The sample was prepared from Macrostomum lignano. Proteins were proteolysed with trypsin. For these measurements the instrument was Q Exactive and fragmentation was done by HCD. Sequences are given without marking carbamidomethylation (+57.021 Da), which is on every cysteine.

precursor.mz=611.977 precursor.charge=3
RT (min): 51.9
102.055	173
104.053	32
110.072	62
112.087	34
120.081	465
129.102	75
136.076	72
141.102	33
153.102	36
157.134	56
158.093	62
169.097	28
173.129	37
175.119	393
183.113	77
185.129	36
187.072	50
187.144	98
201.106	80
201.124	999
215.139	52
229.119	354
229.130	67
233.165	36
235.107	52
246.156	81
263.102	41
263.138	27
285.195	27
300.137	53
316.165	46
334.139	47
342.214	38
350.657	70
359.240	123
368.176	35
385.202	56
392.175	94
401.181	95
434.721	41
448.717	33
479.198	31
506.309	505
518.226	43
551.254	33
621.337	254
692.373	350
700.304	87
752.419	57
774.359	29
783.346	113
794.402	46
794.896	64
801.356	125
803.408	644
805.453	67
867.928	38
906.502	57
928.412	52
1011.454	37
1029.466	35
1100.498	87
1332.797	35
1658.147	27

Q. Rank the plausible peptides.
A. VEPMRDAETLADFLAR
Confidence: near certain, 99%

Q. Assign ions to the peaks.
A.
* 102.055 = immonium E
* 104.053 = immonium M
* 112.087 = immonium R-NH3
* 120.081 = immonium F
* 157.134 = internal LA-CO
* 158.093 = y_1-NH3
* 175.119 = y_1
* 185.129 = internal LA
* 187.072 = internal DA
* 187.144 = internal TL-CO
* 201.124 = a_2
* 215.139 = internal TL
* 229.119 = b_2
* 229.130 = y_2-NH3
* 235.107 = internal DF-CO
* 246.156 = y_2
* 263.102 = internal DF
* 334.139 = internal ADF
* 342.214 = y_3-NH3
* 359.240 = y_3
* 385.202 = internal PMR
* 506.309 = y_4
* 621.337 = y_5
* 692.373 = y_6
* 700.304 = internal PMRDAE
* 794.402 = y_14-H2O^2
* 803.408 = y_14^2
* 805.453 = y_7
* 867.928 = y_15^2
* 906.502 = y_8
* 928.412 = b_8
* 1011.454 = b_9-H2O
* 1029.466 = b_9